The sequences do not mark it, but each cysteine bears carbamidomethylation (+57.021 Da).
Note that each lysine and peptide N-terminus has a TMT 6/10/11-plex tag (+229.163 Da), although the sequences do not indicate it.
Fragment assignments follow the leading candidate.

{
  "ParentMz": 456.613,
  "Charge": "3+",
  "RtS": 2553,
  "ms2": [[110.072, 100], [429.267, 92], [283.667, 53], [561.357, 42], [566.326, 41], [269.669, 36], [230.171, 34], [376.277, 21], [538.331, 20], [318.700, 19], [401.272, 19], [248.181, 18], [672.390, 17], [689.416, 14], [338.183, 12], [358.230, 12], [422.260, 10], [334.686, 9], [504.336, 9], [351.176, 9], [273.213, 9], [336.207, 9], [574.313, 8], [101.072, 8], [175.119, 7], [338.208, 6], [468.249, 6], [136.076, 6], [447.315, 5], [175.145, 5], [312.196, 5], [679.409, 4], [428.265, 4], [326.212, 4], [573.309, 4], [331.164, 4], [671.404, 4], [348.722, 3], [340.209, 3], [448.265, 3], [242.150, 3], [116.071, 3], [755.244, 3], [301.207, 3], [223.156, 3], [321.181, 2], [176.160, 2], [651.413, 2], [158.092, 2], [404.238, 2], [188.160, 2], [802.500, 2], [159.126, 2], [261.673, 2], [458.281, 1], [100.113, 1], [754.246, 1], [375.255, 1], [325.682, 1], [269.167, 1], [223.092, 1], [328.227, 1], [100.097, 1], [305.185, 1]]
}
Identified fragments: y1 +K at 376.28 | y2 +A at 447.32 | y3 +G at 504.34 | y4 +G at 561.36 | y5 +Q at 689.42 | y6 +L at 802.50 | b1 +A at 301.21 | b2 +G at 358.23 | b3 +A at 429.27 | b4 +H at 566.33 | b4(2+) at 283.67 | b5 +L at 679.41 | b5(2+) at 340.21 | b6(2+) +Q at 404.24 | y5-NH3 at 672.39 | a1 at 273.21 | a3 at 401.27 | a4 at 538.33 | a5 at 651.41 | int LQ at 242.15 | immonium Q at 101.07 | immonium H at 110.07 | cleaved tag at 230.17
Possible sequences:
- AGAHLQGGAK (0.99)
Modified residues: only the fixed ones
Formula: C54[13C]8H104N16[15N]2O16
Explained intensity: 70%
Observed mass: 1366.817 Da
Stretches of unproven order: none

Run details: The proteins had been digested by trypsin. Which instrument? Q Exactive HF.